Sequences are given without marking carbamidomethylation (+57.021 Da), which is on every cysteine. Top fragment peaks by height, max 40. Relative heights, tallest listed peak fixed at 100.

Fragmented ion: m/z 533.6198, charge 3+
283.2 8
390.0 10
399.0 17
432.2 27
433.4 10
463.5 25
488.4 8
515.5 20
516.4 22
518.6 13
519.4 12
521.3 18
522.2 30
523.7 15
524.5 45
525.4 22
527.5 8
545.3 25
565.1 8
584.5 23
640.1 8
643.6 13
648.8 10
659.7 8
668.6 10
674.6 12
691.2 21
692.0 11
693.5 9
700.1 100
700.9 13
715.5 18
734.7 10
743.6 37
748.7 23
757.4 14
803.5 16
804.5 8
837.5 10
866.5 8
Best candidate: LSLRPTQEELEQR - 99%
Mods: none
Chemical formula: C67H115N21O24
Error: -3.0 ppm
Share of listed intensity explained: 46%
Backbone bonds with an ion: 9 of 12
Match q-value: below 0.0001
Protein match: Phosphatase and actin regulator 1 (CGI_10024847, K1QQU6)
Protein positions: 473-485
Observed mass: 1597.838 Da
Stretches of unproven order: R4-T6, Q12-R13
Fragment ions: 432.2 (y3 +EQR); 545.3 (y4 +L); 674.6 (y5 +E); 803.5 (y6 +E); 643.6 (y10++); 700.1 (y11++ +L); 743.6 (y12++ +S); 668.6 (b6); 399.0 (b7++ +Q); 463.5 (b8++ +E); 584.5 (b10++ +EL); 648.8 (b11++ +E); 433.4 (y3 iso1); 804.5 (y6 iso1)

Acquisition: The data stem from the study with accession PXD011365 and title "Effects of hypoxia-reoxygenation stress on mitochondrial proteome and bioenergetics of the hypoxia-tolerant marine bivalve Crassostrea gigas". This sample is of Magallana gigas origin. Sample details: material: gill mitochondria; extract: phosphoprotein-enriched mitochondrial proteins. The protein sample was treated with trypsin for digestion. Expect fragment mass errors of up to 0.5 m/z.